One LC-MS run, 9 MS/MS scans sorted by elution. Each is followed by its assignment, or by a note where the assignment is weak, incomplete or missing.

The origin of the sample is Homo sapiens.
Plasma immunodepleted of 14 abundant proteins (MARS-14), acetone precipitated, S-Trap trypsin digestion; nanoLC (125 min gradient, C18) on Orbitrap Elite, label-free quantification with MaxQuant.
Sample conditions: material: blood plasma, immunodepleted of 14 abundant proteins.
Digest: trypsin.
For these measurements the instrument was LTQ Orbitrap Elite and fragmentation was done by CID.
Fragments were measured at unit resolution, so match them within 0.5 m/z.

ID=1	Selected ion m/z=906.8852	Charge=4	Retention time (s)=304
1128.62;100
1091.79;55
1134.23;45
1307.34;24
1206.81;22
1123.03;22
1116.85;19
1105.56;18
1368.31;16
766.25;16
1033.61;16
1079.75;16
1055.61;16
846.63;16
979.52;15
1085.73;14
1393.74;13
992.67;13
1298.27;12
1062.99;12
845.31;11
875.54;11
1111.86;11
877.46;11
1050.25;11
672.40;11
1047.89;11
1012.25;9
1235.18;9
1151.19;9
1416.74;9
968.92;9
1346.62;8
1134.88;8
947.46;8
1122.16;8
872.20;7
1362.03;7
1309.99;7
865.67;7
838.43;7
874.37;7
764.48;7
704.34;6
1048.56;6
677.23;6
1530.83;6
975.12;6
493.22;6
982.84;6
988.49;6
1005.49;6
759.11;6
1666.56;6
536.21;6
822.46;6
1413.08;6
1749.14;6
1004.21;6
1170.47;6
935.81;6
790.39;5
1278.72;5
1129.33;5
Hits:
- SHQSSYGQHGSGSSQSSGYGQHGSSSGQTSGFGQHR isolated at M+1 (0.25)
- SHQSSYGQHGSGSSQSSGYGQHGSSSGQTSGFGQ[+0.9840]HR (0.25)
- SHQSSYGQHGSGSSQSSGYGQHGSSSGQ[+0.9840]TSGFGQHR (0.20)
- SHQSSYGQHGSGSSQSSGYGQ[+0.9840]HGSSSGQTSGFGQHR (0.05)
Peaks accounted for for the first candidate: b_6-H2O 672.40 | b_17++ 845.31 | b_8 875.54 | b_9 1012.25 | b_21++ 1047.89 | b_22++ 1116.85 | y_34+++ 1134.23 | b_28++ 1368.31

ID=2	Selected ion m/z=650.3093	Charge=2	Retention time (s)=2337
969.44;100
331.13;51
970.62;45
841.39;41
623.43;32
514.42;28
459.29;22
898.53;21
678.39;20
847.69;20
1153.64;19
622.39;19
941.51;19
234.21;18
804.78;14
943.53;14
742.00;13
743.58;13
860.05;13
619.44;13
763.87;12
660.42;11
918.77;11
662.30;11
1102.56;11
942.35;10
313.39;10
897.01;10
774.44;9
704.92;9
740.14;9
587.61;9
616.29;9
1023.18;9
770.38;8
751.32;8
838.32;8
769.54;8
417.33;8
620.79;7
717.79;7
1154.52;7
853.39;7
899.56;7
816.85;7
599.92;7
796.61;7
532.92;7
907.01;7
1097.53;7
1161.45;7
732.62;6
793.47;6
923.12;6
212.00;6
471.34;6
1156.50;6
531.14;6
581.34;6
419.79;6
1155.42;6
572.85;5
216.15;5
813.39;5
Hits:
- [+27.9949]-RC[+57.0215]SVFYGAPSK (0.85)
- RC[+57.0215]S[+27.9949]VFYGAPSK (0.05)
The fragments leave the site open.
Calculated monoisotopic mass: 1298.6078 Da
Order not fixed by the main ion series: R1-V4
Peaks accounted for for the first candidate: y_2-H2O 216.15 | y_2 234.21 | y_3 331.13 | y_5 459.29 | b_4-NH3 514.42 | y_6 622.39 | b_5-H2O 660.42 | b_5 678.39 | y_7 769.54 | a_6 813.39 | b_6 841.39 | b_7 898.53 | b_7 isotope 899.56 | a_8 941.51 | b_8 969.44 | b_8 isotope 970.62 | y_10-H2O 1097.53 | b_10 1153.64 | b_10 isotope 1154.52

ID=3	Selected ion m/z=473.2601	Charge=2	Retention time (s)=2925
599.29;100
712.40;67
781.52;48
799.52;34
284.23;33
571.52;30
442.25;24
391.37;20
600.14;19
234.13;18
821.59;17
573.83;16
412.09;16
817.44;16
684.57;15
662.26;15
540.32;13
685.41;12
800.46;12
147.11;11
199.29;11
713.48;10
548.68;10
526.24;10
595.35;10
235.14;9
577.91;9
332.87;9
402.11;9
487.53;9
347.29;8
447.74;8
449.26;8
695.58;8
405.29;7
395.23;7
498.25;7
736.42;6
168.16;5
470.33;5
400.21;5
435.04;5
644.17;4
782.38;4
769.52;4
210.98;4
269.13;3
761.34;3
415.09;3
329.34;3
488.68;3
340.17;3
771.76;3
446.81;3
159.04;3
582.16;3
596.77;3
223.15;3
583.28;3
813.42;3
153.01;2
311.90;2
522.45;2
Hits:
- [+27.9949]-RVWELSK (0.85)
Calculated monoisotopic mass: 944.5080 Da
Order not fixed by the main ion series: none
Peaks accounted for: y_1 147.11 | W immonium 159.04 | y_2 234.13 | b_2 284.23 | y_3 347.29 | a_3 442.25 | b_3 470.33 | b_4 599.29 | b_4 isotope 600.14 | y_5 662.26 | b_5 712.40 | b_5 isotope 713.48 | y_6 761.34 | b_6 799.52 | b_6 isotope 800.46

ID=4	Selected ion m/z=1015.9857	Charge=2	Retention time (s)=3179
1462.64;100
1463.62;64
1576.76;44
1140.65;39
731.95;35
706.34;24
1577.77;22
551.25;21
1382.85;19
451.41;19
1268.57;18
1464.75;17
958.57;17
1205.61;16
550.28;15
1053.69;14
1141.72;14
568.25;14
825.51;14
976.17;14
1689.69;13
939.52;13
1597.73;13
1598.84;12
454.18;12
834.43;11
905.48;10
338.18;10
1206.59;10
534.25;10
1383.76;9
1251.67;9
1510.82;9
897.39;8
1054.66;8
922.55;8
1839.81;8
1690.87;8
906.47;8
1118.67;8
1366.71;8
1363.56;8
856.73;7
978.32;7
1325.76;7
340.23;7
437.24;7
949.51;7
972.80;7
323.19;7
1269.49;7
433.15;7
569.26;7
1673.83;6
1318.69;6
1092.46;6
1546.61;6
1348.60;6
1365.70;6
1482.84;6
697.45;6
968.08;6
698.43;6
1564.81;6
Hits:
- [+27.9949]-KYNSQNQSNNQFVLYR (0.85)
Calculated monoisotopic mass: 2029.9606 Da
Order not fixed by the main ion series: K1-Y2, Y15-R16
Peaks accounted for: y_2 338.18 | y_3-H2O 433.15 | y_3 451.41 | y_4 550.28 | y_5 697.45 | y_6 825.51 | y_14++ 856.73 | y_7-NH3 922.55 | y_7 939.52 | b_8 978.32 | y_8 1053.69 | y_8 isotope 1054.66 | b_9 1092.46 | y_9 1140.65 | y_9 isotope 1141.72 | y_10-NH3 1251.67 | y_10 1268.57 | y_10 isotope 1269.49 | y_11-NH3 1365.70 | y_11 1382.85 | y_11 isotope 1383.76 | y_12 1510.82 | y_13 1597.73 | y_13 isotope 1598.84 | b_15-NH3 1839.81

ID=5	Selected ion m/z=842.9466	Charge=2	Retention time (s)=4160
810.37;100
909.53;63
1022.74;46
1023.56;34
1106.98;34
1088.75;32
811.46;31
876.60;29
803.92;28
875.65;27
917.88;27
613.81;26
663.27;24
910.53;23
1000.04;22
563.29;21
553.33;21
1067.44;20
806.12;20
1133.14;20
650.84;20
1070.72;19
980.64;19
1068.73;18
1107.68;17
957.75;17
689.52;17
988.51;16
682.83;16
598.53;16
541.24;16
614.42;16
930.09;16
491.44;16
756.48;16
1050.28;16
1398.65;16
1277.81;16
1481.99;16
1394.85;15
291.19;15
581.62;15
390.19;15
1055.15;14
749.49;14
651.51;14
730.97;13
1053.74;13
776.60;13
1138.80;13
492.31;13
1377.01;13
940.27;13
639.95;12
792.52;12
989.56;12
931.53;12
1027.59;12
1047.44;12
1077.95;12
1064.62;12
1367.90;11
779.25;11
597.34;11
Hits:
- [+27.9949]-LQDRGPDVLTATVSGK (0.85)
Calculated monoisotopic mass: 1683.8792 Da
Order not fixed by the main ion series: L1-R4, P6-D7, T10-A11, G15-K16
Peaks accounted for: y_3 291.19 | y_4 390.19 | y_5 491.44 | b_4 541.24 | b_5 598.53 | y_7 663.27 | y_8 776.60 | b_7-H2O 792.52 | b_7 810.37 | b_7 isotope 811.46 | y_9 875.65 | b_8 909.53 | b_8 isotope 910.53 | b_9 1022.74 | b_9 isotope 1023.56 | y_11-NH3 1070.72 | b_12-H2O 1277.81 | b_13 1394.85 | b_14 1481.99

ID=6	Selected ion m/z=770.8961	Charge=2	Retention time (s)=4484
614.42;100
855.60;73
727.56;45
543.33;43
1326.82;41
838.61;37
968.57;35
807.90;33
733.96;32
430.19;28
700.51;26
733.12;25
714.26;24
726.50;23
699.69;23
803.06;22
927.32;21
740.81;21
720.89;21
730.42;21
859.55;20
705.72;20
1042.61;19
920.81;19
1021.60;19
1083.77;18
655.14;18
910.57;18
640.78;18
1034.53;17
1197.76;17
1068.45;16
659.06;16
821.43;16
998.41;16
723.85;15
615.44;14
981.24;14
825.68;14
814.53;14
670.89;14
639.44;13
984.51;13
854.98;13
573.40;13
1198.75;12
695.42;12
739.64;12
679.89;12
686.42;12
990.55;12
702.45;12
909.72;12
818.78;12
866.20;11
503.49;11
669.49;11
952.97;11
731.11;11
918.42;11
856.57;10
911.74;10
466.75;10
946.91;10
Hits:
- ITENDIQIALDD[-18.0106]AK (0.45)
- ITENDIQIALD[-18.0106]DAK (0.40)
The fragments leave the site open.
Peaks accounted for for the first candidate: y_4 430.19 | y_5 543.33 | b_5 573.40 | y_6 614.42 | y_6 isotope 615.44 | b_6-NH3 669.49 | b_6 686.42 | y_7 727.56 | b_7 814.53 | y_8 855.60 | y_8 isotope 856.57 | b_8-NH3 910.57 | b_8-NH3 isotope 911.74 | y_9 968.57 | b_9 998.41 | y_10 1083.77 | y_11 1197.76 | y_11 isotope 1198.75 | y_12 1326.82

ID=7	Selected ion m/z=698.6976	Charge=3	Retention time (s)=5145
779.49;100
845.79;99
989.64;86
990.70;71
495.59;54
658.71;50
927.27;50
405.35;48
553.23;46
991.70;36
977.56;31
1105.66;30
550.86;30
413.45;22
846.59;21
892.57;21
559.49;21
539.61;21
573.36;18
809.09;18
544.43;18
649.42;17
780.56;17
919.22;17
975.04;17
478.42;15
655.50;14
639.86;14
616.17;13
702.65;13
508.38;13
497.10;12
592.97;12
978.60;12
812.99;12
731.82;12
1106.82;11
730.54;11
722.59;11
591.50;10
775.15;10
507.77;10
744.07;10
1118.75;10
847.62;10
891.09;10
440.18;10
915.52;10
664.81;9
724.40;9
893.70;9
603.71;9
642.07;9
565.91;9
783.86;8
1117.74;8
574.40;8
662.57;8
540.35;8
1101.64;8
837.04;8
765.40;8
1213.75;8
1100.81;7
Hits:
- KIYPTVN[+0.9840]C[+57.0215]QPLGMISLMK (0.65)
- KIYPTVNC[+57.0215]Q[+0.9840]PLGMISLMK (0.30)
The fragments leave the site open.
Peaks accounted for for the first candidate: b_3 405.35 | y_4 478.42 | y_9++ 495.59 | b_9-H2O++ 544.43 | b_9++ 553.23 | y_10++ 559.49 | y_5 591.50 | b_10-H2O++ 592.97 | b_11-H2O++ 649.42 | b_11++ 658.71 | y_6 722.59 | y_7 779.49 | y_7 isotope 780.56 | b_14++ 809.09 | y_15++ 845.79 | y_8 892.57 | y_8 isotope 893.70 | y_16++ 927.27 | b_8 977.56 | b_8 isotope 978.60 | y_9 989.64 | b_9 1105.66 | b_9 isotope 1106.82 | y_10 1117.74

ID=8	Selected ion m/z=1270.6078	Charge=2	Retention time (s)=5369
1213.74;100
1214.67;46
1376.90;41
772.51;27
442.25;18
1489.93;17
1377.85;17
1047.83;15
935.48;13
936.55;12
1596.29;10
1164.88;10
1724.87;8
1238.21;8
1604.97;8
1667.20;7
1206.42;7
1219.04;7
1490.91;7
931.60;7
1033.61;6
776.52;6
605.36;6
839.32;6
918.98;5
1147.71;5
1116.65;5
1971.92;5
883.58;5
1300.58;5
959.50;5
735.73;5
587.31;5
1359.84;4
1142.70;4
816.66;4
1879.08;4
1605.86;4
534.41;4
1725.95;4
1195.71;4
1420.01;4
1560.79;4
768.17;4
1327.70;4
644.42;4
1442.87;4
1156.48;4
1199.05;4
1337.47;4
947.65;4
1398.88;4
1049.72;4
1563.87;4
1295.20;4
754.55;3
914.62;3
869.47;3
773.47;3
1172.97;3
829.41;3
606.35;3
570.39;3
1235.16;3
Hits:
- [+27.9949]-IASFSQNC[+57.0215]DIYPGKDFVQPPTK (0.70)
- IAS[+27.9949]FSQNC[+57.0215]DIYPGKDFVQPPTK (0.10)
The fragments leave the site open.
Peaks accounted for for the first candidate: y_4 442.25 | b_5 534.41 | y_5 570.39 | b_6-H2O 644.42 | b_7 776.52 | y_7 816.66 | y_8-NH3 914.62 | y_8 931.60 | b_8 936.55 | b_9-H2O 1033.61 | y_18++ 1047.83 | y_10 1116.65 | y_20++ 1164.88 | y_11-H2O 1195.71 | y_11 1213.74 | y_11 isotope 1214.67 | b_11 1327.70 | y_12-NH3 1359.84 | y_12 1376.90 | y_12 isotope 1377.85 | y_13 1489.93 | y_13 isotope 1490.91 | y_14 1604.97 | y_14 isotope 1605.86 | b_15 1724.87 | b_15 isotope 1725.95 | y_16 1879.08

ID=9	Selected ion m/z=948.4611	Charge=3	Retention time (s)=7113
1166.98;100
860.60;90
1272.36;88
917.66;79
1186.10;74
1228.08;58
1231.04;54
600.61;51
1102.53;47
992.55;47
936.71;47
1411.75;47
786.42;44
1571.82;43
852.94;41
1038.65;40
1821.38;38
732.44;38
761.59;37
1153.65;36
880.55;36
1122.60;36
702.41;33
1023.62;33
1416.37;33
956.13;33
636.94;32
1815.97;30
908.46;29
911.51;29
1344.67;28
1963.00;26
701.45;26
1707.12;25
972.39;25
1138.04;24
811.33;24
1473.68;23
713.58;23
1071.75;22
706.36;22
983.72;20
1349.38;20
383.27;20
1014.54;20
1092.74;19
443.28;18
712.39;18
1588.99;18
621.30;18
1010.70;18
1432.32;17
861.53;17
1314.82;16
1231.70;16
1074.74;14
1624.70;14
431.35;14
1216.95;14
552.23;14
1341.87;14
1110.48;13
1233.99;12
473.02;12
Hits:
- [+27.9949]-LLQEGQALEYVC[+57.0215]PSGFYPYPVQTR (0.55)
Peaks accounted for: b_3 383.27 | b_5-NH3 552.23 | y_5 600.61 | y_12++ 706.36 | y_13++ 786.42 | y_7 860.60 | y_7 isotope 861.53 | y_15++ 917.66 | b_17-H2O++ 983.72 | b_17++ 992.55 | b_9 1010.70 | y_8 1023.62 | y_17++ 1038.65 | b_19++ 1122.60 | y_19++ 1138.04 | y_20++ 1166.98 | y_21++ 1231.04 | y_11 1314.82 | y_12 1411.75 | y_13 1571.82 | y_15-H2O 1815.97 | y_16 1963.00